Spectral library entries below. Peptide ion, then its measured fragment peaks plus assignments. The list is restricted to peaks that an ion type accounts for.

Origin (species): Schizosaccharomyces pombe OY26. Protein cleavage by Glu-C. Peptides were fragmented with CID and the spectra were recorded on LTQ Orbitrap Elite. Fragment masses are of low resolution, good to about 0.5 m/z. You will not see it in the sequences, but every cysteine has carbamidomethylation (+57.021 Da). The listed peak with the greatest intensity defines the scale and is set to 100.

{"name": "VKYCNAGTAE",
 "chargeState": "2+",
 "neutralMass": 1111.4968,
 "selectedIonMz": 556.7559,
 "ms2": {"219.0": [45, "y2"], "228.1": [31, "b2"], "359.1": [23, "y4-H2O"], "377.1": [21, "y4"], "448.1": [24, "y5"], "665.2": [41, "b5"], "704.3": [20, "y7-H2O"], "719.4": [27, "b6-NH3"], "722.3": [17, "y7"], "736.4": [60, "b6"], "793.4": [28, "b7"], "867.4": [22, "y8-H2O"], "876.4": [25, "b8-H2O"], "885.3": [87, "y8"], "886.3": [25, "y8 iso1"], "894.4": [75, "b8"], "895.3": [25, "b8 iso1"], "965.5": [100, "b9"], "966.5": [31, "b9 iso1"]}}
Probability correct: 0.99